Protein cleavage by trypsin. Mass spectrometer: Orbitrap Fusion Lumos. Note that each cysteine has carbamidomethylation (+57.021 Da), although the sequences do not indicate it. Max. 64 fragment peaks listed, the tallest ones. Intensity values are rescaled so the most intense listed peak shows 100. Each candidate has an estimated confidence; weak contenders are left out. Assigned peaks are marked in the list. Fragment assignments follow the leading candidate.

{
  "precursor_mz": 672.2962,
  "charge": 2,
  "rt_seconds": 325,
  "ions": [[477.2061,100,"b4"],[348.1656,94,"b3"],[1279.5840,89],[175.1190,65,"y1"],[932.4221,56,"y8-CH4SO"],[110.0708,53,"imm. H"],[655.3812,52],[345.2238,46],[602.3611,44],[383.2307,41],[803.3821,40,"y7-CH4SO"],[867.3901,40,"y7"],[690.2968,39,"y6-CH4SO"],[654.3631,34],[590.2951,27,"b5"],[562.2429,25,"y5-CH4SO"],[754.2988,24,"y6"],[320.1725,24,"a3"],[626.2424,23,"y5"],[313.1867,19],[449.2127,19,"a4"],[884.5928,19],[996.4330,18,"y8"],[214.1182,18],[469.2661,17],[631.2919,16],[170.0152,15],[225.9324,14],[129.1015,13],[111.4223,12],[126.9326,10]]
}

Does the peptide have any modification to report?
Yes. What should be reported: cyclisation to pyroglutamate on the N-terminus and oxidation on M9.

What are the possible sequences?
[-17.0265]-QVHEIQSCM[+15.9949]GR
Est. probability: 99%
Close rivals: none

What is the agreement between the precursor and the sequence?
Theoretical m/z 672.2952; mass error +1.5 ppm.

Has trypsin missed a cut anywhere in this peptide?
None.

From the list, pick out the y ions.
y1, y5, y6, y7 and y8.